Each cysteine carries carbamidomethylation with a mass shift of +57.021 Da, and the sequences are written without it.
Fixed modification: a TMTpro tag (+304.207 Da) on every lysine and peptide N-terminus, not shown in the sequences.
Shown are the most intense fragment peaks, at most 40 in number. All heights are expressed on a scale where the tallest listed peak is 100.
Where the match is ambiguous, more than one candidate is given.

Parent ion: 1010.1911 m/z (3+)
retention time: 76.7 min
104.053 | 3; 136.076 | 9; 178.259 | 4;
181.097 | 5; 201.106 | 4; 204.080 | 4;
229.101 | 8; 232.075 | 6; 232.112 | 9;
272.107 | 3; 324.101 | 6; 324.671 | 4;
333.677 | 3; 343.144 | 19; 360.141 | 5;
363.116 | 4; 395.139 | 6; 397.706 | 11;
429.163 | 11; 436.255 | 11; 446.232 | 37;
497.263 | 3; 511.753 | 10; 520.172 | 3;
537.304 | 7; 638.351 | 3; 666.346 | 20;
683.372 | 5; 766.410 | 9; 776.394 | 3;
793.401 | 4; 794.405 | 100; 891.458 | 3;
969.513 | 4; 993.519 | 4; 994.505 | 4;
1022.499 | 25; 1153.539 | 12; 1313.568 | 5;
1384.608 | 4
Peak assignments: 104.05 [Imm-M]; 766.41 [y7-H2O]; 969.51 [y9]; 993.52 [b7]
Interpretation: VASSSQELAQVGPAAMLN(+0.98)GQSLQSPPR
Chance of being right: 0.45
Competing matches: MEDLGENTTVLSSLRSLNNFISQR, 0.10
Precursor neutral mass: 3027.551 Da

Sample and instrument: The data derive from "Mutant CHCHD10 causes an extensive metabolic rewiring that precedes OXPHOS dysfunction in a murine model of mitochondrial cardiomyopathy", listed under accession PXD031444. Taxonomy: Mus musculus. Sample conditions: material: heart. The protease here was trypsin. Tandem mass spectra were obtained on Orbitrap Fusion Lumos by means of HCD fragmentation.